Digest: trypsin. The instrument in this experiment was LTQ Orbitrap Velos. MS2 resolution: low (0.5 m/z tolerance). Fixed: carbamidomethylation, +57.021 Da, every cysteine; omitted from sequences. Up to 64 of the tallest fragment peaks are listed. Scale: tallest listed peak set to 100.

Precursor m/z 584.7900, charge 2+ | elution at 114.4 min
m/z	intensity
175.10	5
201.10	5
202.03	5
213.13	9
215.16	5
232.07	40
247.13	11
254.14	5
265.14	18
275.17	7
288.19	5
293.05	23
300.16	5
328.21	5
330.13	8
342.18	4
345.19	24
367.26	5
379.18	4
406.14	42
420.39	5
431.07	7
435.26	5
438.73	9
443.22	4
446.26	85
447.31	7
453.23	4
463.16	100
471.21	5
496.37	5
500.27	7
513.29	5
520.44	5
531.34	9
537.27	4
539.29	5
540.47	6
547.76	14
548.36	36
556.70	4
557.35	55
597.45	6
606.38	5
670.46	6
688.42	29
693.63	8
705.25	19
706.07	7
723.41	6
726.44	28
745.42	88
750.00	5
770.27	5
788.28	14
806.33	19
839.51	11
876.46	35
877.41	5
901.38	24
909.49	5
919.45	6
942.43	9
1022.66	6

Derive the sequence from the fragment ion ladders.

Neutral mass 1167.565 Da (precursor m/z 584.7900, 2+).

y ladder from the C-terminus, baseline water + proton = 19.018:
y1 175.10: +156.08 = R
y2 232.07: +56.97 = G
y3 345.19: +113.12 = L/I
y4 446.26: +101.07 = T
y6 688.42: +242.16 = tentatively E + L/I, or K/Q + N, order unknown
y7 745.42: +57.00 = G
y8 876.46: +131.04 = M
Taking the last y ion from MH+ leaves 292.11 = tentatively E + Y, order unknown

b fragments, read from the N-terminus, starting with one proton (1.007):
b2 293.05: +292.04 = tentatively E + Y, order unknown
b ion 723.41: +430.36 = a gap, not read here

So far the sequence reads (292.04 Da)MG(242.16 Da)TLGR, with masses in place of the unread parts. Read L as L or I.

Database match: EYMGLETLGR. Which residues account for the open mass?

292.04: EY, 292.106 by calculation
242.16: LE, 242.127 by calculation
Total: 1167.559 Da calculated, 1167.565 Da from the precursor.

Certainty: high
Peak assignments:
mz,ion
175.10,y1
215.16,y2-NH3
232.07,y2
265.14,a2
275.17,b2-H2O
288.19,y5++
293.05,b2
328.21,y3-NH3
345.19,y3
406.14,b3-H2O
438.73,y8++
446.26,y4
447.31,y4 isotope
453.23,a4
463.16,b4-H2O
520.44,y9++
670.46,y6-H2O
688.42,y6
705.25,b6-H2O
706.07,b6-H2O isotope
723.41,b6
745.42,y7
806.33,b7-H2O
876.46,y8
877.41,y8 isotope
919.45,b8-H2O